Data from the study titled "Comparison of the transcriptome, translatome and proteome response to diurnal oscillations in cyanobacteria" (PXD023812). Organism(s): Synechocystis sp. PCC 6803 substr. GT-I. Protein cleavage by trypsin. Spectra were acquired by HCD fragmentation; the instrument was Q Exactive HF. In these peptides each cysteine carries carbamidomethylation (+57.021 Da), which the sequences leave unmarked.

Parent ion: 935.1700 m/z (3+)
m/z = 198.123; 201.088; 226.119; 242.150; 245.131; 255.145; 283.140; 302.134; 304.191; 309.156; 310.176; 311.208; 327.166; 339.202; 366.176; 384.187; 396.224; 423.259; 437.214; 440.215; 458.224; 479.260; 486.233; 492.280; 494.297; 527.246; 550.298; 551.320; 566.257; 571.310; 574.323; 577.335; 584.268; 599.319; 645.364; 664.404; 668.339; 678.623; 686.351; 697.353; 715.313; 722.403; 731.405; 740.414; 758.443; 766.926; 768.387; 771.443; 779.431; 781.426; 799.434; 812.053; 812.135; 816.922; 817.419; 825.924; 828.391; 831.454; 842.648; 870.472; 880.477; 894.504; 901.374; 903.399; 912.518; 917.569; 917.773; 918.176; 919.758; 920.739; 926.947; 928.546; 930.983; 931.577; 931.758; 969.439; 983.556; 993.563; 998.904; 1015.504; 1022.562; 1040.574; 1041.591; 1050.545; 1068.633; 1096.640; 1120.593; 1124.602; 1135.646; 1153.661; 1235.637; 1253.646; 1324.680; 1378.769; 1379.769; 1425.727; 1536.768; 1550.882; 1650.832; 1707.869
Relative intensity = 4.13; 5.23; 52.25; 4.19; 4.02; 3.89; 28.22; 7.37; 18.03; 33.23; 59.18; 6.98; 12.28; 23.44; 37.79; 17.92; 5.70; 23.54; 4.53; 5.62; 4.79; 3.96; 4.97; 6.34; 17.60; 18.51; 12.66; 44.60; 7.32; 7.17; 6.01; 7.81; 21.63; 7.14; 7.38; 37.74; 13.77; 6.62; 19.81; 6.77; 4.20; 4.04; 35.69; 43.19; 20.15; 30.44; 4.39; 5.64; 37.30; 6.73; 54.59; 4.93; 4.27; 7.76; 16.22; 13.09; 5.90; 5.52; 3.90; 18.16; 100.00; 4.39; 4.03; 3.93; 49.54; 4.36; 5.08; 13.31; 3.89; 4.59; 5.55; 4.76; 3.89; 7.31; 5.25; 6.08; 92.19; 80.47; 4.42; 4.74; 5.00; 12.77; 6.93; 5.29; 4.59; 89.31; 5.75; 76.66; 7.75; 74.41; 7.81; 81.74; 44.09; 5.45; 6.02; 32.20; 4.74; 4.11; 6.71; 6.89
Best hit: LPGAPYSIIALGPQTAEMITDLGAIYK (99%)
Modifications: none
Elemental formula: C129H207N29O38S
Intensity explained: 74%
Bond coverage: 20 of 26
Protein match: Photosystem II assembly lipoprotein Ycf48 (ycf48, P73069)
Position in protein: 134-160
Protein's organism: Synechocystis sp.
Precursor neutral mass: 2802.488 Da
Peak labels: 198.123 (int. PQ-CO), 201.088 (int. AE), 226.119 (int. PQ), 242.150 (int. ALG), 245.131 (int. MI), 283.140 (int. GPQ), 302.134 (int. TAE), 309.156 (int. PQT-H2O), 310.176 (y2), 311.208 (a4), 327.166 (int. PQT), 339.202 (b4), 384.187 (int. GPQT), 396.224 (int. LGPQ), 423.259 (y3), 486.233 (int. PGAPY), 494.297 (y4), 527.246 (int. PQTAE), 551.320 (y5), 574.323 (int. PYSII), 599.319 (b6), 645.364 (int. PYSIIA), 664.404 (y6), 668.339 (b7-H2O), 686.351 (b7), 768.387 (y14-H2O^2), 771.443 (a8), 779.431 (y7), 781.426 (b8-H2O), 799.434 (b8), 816.922 (y15-H2O^2), 825.924 (y15^2), 880.477 (y8), 894.504 (b9-H2O), 912.518 (b9), 983.556 (b10), 993.563 (y9), 1096.640 (b11), 1124.602 (y10), 1135.646 (b12-H2O), 1153.661 (b12), 1235.637 (y11-H2O), 1253.646 (y11), 1324.680 (y12), 1378.769 (b14), 1379.769 (b14 M+1), 1425.727 (y13), 1536.768 (y14-NH3), 1650.832 (y15), 1707.869 (y16)